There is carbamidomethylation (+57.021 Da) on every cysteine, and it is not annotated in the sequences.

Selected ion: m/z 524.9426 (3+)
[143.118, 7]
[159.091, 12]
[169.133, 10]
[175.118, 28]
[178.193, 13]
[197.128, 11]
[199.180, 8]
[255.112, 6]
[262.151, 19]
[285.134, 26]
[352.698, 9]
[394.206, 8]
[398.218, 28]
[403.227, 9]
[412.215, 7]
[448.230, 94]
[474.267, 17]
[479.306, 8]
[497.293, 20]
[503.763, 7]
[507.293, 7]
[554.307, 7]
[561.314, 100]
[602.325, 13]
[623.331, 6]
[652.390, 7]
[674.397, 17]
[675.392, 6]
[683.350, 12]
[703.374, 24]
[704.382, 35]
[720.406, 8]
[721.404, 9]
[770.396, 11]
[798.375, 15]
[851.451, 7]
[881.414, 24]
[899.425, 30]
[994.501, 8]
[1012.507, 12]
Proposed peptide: FHLVGEDTLLWSR (confident)
PTMs: none; Theoretical neutral mass: 1571.8096 Da; Precursor error: -2.3 ppm; Explained intensity: 61%; Protein match: Retinitis pigmentosa 1-like 1 protein (RP1L1, Q8IWN7); Protein positions: 329-341; Measured neutral mass: 1571.806 Da
Fragment annotation:
| m/z | ion |
|---|---|
| 159.091 | immonium W |
| 175.118 | y1 |
| 262.151 | y2 |
| 285.134 | b2 |
| 398.218 | b3 |
| 448.230 | y3 |
| 554.307 | b5 |
| 561.314 | y4 |
| 674.397 | y5 |
| 683.350 | b6 |
| 798.375 | b7 |
| 881.414 | b8-H2O |
| 899.425 | b8 |
| 994.501 | b9-H2O |
| 1012.507 | b9 |
Looks chimeric with: VPPAINQFTQALDR/3 at m/z 523.95, with b2 197.128, y3 403.227, y4 474.267, y5 602.325, y6 703.374, b7 720.406

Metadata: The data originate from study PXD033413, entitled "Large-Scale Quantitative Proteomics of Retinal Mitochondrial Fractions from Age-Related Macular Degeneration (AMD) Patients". The sample comes from Homo sapiens. Experimental condition: material: retinal pigment epithelium, organelle-enriched fraction; clinical group: early AMD (Minnesota Grading System stage 2). The protease used was trypsin. What were the spectra measured on? Orbitrap Fusion Lumos.